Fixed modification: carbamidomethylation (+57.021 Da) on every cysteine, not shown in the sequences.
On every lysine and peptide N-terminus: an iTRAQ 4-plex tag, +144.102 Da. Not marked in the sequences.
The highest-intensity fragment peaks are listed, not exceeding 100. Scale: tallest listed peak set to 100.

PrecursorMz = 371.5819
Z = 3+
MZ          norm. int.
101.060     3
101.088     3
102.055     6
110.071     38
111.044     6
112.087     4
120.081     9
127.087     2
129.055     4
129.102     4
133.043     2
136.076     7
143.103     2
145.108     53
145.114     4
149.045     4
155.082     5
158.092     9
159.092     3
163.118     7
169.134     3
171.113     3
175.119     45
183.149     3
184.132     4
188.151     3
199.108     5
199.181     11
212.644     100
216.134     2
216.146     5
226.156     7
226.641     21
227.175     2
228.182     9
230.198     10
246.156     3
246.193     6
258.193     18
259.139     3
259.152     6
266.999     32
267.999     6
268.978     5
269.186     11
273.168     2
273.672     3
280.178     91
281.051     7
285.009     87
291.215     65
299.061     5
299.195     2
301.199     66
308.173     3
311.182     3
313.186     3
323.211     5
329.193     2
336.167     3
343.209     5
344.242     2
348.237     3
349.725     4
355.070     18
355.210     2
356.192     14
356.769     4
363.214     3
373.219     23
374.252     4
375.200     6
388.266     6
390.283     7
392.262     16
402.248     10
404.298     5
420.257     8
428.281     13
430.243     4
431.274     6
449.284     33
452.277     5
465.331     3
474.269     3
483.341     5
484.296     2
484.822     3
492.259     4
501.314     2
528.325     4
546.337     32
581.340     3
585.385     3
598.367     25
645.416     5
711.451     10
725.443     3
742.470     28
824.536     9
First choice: ILPKPTR
Confidence in the match: 0.90
Molecular formula: C46[13C]6H93N13[15N]2O11; Calculated monoisotopic mass: 1111.7321 Da; Precursor error: -7.4 ppm; Share of listed intensity explained: 20%; Bond coverage: 5 of 6; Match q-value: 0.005; Source protein: Small ribosomal subunit protein eS7 (Rps7, P62082); Species: Mus musculus; Order not shown by the fragments: P5-T6
Fragment annotation: imm. R-17 112.087 | whole tag 145.108 | y1-17 158.092 | y1 175.119 | a1 230.198 | b1 258.193 | y2-17 259.139 | y4^2 323.211 | y3-18 355.210 | y3-17 356.192 | y3 373.219 | y6^2 428.281 | y4 645.416 | y5-17 725.443 | y5 742.470

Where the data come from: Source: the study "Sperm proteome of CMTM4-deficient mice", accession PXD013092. Derived from Mus musculus. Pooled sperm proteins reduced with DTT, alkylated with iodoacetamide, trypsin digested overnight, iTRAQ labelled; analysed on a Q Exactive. Recorded for this sample: material: sperm; itraq mix: Cmtm4 knockout and wild type. The protease used was trypsin. Spectrometer: Q Exactive.